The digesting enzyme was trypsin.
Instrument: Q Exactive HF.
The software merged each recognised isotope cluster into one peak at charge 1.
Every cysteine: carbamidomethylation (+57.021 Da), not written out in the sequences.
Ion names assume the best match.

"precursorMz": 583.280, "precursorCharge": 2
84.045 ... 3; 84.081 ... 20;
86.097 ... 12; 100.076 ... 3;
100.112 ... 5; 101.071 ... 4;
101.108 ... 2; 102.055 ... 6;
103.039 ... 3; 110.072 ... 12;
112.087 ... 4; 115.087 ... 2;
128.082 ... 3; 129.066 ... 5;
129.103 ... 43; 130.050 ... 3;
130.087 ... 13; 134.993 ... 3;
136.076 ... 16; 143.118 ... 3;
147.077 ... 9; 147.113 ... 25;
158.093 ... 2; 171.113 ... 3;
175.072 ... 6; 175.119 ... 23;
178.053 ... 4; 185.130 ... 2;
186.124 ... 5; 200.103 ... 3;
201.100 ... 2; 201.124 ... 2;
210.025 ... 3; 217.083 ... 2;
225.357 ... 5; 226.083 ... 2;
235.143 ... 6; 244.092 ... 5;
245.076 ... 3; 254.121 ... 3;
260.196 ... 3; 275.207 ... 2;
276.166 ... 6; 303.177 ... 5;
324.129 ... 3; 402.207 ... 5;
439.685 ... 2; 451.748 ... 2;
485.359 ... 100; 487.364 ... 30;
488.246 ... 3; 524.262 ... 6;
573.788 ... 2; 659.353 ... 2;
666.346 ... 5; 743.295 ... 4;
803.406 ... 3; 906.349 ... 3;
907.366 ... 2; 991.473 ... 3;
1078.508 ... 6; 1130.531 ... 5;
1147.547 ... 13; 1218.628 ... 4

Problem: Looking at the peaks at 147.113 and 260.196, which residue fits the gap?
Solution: The peaks are 113.083 apart, matching leucine or isoleucine (L/I) with residue mass 113.084.

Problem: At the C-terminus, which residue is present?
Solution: That is lysine (K).

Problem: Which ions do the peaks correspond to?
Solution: y1 at 147.113, y2 at 260.196, y5 at 666.346, y6 at 803.406, y6^2 at 402.207, y8 at 991.473, y9 at 1078.508, b2 at 175.072, b7 at 743.295, b8 at 906.349, y1-H2O at 129.103, y1-NH3 at 130.087, b3-H2O at 244.092, a2 at 147.077, Imm-E-H2O at 84.045, Imm-K-NH3 at 84.081, Imm-L/I at 86.097, Imm-K at 101.108, Imm-E at 102.055, Imm-H at 110.072, Imm-Y at 136.076

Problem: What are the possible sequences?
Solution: SSSTHENYLK
Certainty: 99%

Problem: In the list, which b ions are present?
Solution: b2, b7 and b8.